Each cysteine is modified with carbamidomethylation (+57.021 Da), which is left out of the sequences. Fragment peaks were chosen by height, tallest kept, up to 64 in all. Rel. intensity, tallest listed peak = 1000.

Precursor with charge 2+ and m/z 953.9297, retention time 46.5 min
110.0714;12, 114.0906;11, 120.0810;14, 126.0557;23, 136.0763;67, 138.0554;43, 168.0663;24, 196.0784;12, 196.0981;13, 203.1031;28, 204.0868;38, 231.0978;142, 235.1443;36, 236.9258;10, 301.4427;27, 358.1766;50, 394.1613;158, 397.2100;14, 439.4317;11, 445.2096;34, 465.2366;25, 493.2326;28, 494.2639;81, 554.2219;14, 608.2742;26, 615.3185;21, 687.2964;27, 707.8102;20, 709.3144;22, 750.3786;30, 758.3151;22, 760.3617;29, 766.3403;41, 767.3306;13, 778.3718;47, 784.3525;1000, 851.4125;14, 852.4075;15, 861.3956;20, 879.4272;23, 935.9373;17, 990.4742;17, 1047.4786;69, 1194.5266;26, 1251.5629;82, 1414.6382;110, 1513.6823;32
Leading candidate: TEYVYGFGETEHPSYK
Confidence: almost certain, 99%
Mods: none
Formula: C88H119N19O29
Calculated mass: 1905.8421 Da
Mass error: +1.4 ppm
Intensity explained: 36%
Bonds covered: 10 of 15
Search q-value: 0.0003
Organism: Danio rerio
Precursor neutral mass: 1905.845 Da
Specificity: one end was not made by the enzyme
Matched peaks: 397.21 (y3); 494.26 (y4); 760.36 (y6); 861.40 (y7); 1047.48 (y9); 1194.53 (y10); 1251.56 (y11); 1414.64 (y12); 707.81 (y12^2); 1513.68 (y13); 231.10 (b2); 394.16 (b3); 493.23 (b4); 203.10 (a2); 465.24 (a4); 110.07 (Imm-H); 120.08 (Imm-F); 136.08 (Imm-Y)

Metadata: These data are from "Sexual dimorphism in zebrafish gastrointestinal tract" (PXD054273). Origin (species): Danio rerio. Conditions of this sample: material: gastrointestinal tract. The enzyme used for digestion was trypsin. Mass spectrometer: Q Exactive HF. Fragmentation method: HCD.